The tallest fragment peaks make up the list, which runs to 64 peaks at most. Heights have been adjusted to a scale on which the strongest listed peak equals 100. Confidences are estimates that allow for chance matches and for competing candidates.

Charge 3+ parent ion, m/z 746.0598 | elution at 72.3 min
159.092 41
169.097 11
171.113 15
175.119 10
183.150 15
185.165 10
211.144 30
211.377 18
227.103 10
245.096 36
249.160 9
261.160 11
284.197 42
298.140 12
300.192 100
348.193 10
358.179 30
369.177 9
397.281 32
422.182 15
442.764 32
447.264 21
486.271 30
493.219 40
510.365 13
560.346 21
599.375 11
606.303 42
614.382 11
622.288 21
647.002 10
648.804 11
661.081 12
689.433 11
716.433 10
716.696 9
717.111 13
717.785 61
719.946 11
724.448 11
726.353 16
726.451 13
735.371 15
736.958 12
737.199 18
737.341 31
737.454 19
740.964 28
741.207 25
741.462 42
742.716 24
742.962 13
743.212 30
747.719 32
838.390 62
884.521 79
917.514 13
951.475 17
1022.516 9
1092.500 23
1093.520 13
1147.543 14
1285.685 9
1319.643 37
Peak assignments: y1 (175.119); y3 (422.182); y4 (493.219); y5 (606.303); y6 (737.341); y6++ (369.177); y7 (838.390); y8 (951.475); y9 (1022.516); y12 (1319.643); b2 (171.113); b3 (284.197); b4 (447.264); b5 (560.346); b8 (917.514); b12 (1285.685); PEA internal (298.140); AIY internal (348.193); LPM(+15.99) internal (358.179)
Interpretation: VAIYLPM(+15.99)IPEAAITMLAC(+57.02)SR [very high, 99%]
Modified residues: oxidation on M7 and carbamidomethylation on C18
Matched intensity: 31%
Source protein: Acetyl-coenzyme A synthetase (acsA, Q55404)
Residues: 141-160
Taxon: Synechocystis sp.

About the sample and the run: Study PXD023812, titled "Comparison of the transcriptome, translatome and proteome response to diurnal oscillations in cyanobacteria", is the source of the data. The sample material stems from Synechocystis sp. PCC 6803 substr. GT-I. The sample: strain: PCC 6803 substrain GT-I; material: cells; medium: BG-11; setting: turbidostat photobioreactor, artificial day-night light regime, 7% CO2. The digestion used trypsin. The mass spectrometer used was Q Exactive HF, with HCD as the fragmentation method.